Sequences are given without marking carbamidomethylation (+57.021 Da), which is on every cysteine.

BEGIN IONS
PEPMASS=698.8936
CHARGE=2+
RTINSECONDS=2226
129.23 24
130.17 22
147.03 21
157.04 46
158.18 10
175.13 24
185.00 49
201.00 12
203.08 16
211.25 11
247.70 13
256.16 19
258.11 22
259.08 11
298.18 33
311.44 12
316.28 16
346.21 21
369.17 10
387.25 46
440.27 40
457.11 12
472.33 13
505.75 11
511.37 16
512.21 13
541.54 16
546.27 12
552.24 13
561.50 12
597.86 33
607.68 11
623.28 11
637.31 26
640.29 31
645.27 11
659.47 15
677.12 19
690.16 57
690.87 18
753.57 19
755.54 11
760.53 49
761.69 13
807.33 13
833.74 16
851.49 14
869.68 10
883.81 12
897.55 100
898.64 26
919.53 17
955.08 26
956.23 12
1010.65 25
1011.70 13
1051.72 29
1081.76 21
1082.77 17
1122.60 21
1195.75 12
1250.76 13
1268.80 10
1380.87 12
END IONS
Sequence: TTLALHTIAEAQK - secure
Modifications: none; Molecular formula: C61H105N17O20; Mass error: +0.3 ppm; Backbone bonds with an ion: 10 of 12; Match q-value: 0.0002; Protein match: Protein RecA (recA, A0A1S1P431); Location: 89-101; Species: Methylorubrum extorquens; Observed mass: 1395.773 Da; Order not shown by the fragments: A9-E10
Peak assignments:
147.03 → y1
346.21 → y3
546.27 → y5
659.47 → y6
760.53 → y7
897.55 → y8
1010.65 → y9
505.75 → y9 2+
1081.76 → y10
541.54 → y10 2+
597.86 → y11 2+
203.08 → b2
316.28 → b3
387.25 → b4
637.31 → b6
851.49 → b8
1051.72 → b10
1122.60 → b11
1250.76 → b12
129.23 → y1-H2O
258.11 → y2-NH3
440.27 → y8-H2O 2+
185.00 → b2-H2O
298.18 → b3-H2O
369.17 → b4-H2O
175.13 → a2
472.33 → a5
690.16 → prec-H2O 2+
761.69 → y7 13C
898.64 → y8 13C
1011.70 → y9 13C
1082.77 → y10 13C

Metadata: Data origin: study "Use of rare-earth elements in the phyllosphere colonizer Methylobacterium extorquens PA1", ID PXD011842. The analysed material came from Methylorubrum extorquens PA1. Sample conditions: strain: PA1; material: bacterial cells. Proteins were proteolysed with trypsin. Instrument: Orbitrap Fusion (fragmentation by HCD). MS2 resolution: low (0.5 m/z tolerance).